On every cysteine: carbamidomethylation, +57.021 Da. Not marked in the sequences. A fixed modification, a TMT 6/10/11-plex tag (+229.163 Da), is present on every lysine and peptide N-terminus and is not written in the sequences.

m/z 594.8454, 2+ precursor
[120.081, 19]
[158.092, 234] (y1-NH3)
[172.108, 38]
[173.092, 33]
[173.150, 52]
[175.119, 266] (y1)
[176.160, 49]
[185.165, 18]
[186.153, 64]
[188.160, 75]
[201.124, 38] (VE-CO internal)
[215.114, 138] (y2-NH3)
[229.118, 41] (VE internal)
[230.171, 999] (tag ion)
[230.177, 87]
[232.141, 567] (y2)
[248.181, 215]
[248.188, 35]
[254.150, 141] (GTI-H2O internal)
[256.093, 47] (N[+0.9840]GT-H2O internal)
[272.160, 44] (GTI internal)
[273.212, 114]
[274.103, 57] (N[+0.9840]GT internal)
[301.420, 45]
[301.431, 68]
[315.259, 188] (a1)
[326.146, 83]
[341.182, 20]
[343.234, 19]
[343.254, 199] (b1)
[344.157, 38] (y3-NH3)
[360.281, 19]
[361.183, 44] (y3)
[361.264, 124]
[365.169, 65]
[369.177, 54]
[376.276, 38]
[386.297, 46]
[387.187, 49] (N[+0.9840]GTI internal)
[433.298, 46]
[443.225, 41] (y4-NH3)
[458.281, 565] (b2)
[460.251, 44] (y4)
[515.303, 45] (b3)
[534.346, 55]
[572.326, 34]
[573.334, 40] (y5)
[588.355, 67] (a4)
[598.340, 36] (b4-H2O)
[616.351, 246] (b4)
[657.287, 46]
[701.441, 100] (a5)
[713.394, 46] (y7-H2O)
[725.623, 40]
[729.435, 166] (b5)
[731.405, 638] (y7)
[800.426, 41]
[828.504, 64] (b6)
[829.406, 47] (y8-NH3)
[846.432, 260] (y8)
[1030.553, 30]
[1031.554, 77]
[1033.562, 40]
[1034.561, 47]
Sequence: LN[+0.9840]GTIVEGR (0.99)
PTMs: deamidation on N2 | Formula: C48[13C]4H90N13[15N]O17 | Bond coverage: 8 of 8 | From protein: RNA binding protein fox-1 homolog 3 (Rbfox3, Q8BIF2) | Location: 158-166 | Taxon: Mus musculus | Neutral mass: 1187.676 Da | Order taken from the database: none

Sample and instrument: Organism(s): Mus musculus. Experimental condition: run type: fraction series; material: hippocampus; time: 12 months of age; extract: RIPA-insoluble fraction (8 M urea, 2% SDS); tmt mix: wild type and N40K transgenic; fraction: 36. Digestion enzyme: trypsin. Peptides were fragmented with HCD and the spectra were recorded on Q Exactive HF.